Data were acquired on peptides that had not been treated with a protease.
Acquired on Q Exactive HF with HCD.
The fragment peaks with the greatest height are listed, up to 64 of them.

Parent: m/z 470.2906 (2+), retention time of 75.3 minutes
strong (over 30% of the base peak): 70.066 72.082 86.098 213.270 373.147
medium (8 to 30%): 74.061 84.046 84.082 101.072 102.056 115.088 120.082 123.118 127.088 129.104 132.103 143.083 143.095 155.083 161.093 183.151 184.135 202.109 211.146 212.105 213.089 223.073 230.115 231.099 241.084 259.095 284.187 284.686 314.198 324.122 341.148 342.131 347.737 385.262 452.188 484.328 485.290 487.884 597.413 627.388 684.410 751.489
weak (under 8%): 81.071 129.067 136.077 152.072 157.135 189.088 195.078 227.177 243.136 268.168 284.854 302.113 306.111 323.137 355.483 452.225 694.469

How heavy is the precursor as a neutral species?
938.567 Da. Working: subtract the proton mass 1.00728 from the m/z, then multiply by 2.

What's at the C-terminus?
The residue is leucine or isoleucine (L/I).

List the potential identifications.
#1 TSGPLVPRL (0.99)

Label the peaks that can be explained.
132.103 y1 | 385.262 y3 | 484.328 y4 | 597.413 y5 | 694.469 y6 | 347.737 y6 2+ | 751.489 y7 | 189.088 b2 | 74.061 a1 | 161.093 a2 | 268.168 int. GPL | 70.066 P immonium | 72.082 V immonium | 86.098 L/I immonium

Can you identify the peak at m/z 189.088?
You are looking at b2 at m/z 189.088, which corresponds to the first 2 residues (TS), charge 1+.